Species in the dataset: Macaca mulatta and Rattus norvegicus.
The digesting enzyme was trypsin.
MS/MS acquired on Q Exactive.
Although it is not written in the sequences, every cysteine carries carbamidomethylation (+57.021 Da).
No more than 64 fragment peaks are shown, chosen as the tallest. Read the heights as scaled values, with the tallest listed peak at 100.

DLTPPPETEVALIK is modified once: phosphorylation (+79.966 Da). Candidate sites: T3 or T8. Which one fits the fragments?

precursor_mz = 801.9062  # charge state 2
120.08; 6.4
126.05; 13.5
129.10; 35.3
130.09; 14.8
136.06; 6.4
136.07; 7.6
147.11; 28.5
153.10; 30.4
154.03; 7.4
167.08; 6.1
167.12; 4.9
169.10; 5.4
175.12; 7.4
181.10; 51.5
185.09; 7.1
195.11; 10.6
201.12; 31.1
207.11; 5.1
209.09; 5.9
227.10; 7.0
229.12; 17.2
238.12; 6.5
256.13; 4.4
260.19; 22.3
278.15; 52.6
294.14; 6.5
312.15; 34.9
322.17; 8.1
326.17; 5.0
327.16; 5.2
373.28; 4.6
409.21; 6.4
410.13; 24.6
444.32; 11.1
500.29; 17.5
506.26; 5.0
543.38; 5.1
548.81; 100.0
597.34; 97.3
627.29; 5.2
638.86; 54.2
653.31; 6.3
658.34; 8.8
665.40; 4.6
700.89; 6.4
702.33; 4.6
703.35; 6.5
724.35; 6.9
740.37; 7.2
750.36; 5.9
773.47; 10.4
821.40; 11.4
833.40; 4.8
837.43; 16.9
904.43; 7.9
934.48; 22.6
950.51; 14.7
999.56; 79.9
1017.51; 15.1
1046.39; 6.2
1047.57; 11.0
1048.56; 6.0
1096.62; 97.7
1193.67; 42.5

The site that agrees with y10^2 at 548.81, y11^2 at 597.34 and y10 at 1096.62 is T3 and not T8. Localized to T3: DLT(ph)PPPETEVALIK.

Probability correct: 0.99
Fragment matches:
| m/z | ion |
|---|---|
| 147.11 | y1 |
| 260.19 | y2 |
| 373.28 | y3 |
| 444.32 | y4 |
| 543.38 | y5 |
| 773.47 | y7 |
| 999.56 | y9 |
| 500.29 | y9^2 |
| 1096.62 | y10 |
| 548.81 | y10^2 |
| 1193.67 | y11 |
| 597.34 | y11^2 |
| 229.12 | b2 |
| 410.13 | b3 |
| 129.10 | y1-H2O |
| 130.09 | y1-NH3 |
| 638.86 | y12-H3PO4^2 |
| 312.15 | b3-H3PO4 |
| 409.21 | b4-H3PO4 |
| 506.26 | b5-H3PO4 |
| 833.40 | b8-H3PO4 |
| 201.12 | a2 |
| 167.12 | PP-CO internal |
| 195.11 | PP internal |
| 209.09 | PE-H2O internal |
| 227.10 | PE internal |
| 627.29 | PETEVA internal |
| 653.31 | PPETEV internal |